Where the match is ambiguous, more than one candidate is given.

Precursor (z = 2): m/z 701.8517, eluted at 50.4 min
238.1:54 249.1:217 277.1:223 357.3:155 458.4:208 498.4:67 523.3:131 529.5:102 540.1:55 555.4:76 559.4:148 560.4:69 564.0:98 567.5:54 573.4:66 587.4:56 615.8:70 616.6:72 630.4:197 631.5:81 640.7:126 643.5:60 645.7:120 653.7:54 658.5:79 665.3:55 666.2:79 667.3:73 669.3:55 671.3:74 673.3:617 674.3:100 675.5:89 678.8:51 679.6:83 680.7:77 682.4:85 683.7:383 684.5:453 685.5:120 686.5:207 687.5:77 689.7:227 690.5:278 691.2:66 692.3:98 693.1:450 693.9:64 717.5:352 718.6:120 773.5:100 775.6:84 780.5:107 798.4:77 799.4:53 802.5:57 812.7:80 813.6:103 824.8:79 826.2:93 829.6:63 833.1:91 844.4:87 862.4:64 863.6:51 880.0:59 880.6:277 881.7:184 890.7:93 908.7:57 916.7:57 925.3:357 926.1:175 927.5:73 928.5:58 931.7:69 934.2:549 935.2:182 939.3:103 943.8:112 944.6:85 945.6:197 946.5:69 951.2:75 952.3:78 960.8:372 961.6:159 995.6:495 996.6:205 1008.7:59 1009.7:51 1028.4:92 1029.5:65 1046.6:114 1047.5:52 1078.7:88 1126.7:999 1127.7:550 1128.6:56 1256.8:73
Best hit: LYMDYSATTPIK
Posterior probability: 99%
Next best: n/a
Chemical formula: C64H99N13O20S | Precursor error: +2.7 ppm | Matched intensity: 43% | Backbone bonds with an ion: 10 of 11 | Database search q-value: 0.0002 | From protein: Cysteine desulfurase IscS (iscS2, Q18BE4) | Protein positions: 6-17 | Measured neutral mass: 1401.689 Da | Stretches of unproven order: P10-I11
Peak assignments:
b2: 277.1
y3: 357.3
y4: 458.4
y9²⁺: 498.4
b4: 523.3
y5: 559.4
y5 isotope: 560.4
y10²⁺: 564.0
y6: 630.4
y6 isotope: 631.5
y11²⁺: 645.7
b5: 686.5
b5 isotope: 687.5
parent-H2O²⁺: 693.1
y7: 717.5
y7 isotope: 718.6
b6: 773.5
b7: 844.4
y8-NH3: 863.6
y8: 880.6
y8 isotope: 881.7
b8-H2O: 927.5
b8: 945.6
b8 isotope: 946.5
y9: 995.6
y9 isotope: 996.6
b9: 1046.6
b9 isotope: 1047.5
y10: 1126.7
y10 isotope: 1127.7
b11: 1256.8

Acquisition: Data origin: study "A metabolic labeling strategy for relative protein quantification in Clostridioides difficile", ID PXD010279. Organism of origin: Clostridioides difficile 630. Experimental condition: strain: 630Δerm; material: cells; extract: cytosolic protein fraction; medium: brain heart infusion (BHI) complex medium; time: late exponential phase; internal standard: 15N-labelled cells grown on 15N-CDCM. The proteins underwent trypsin digestion. Recorded with CID fragmentation (instrument: LTQ Orbitrap Velos). Expect fragment mass errors of up to 0.5 m/z.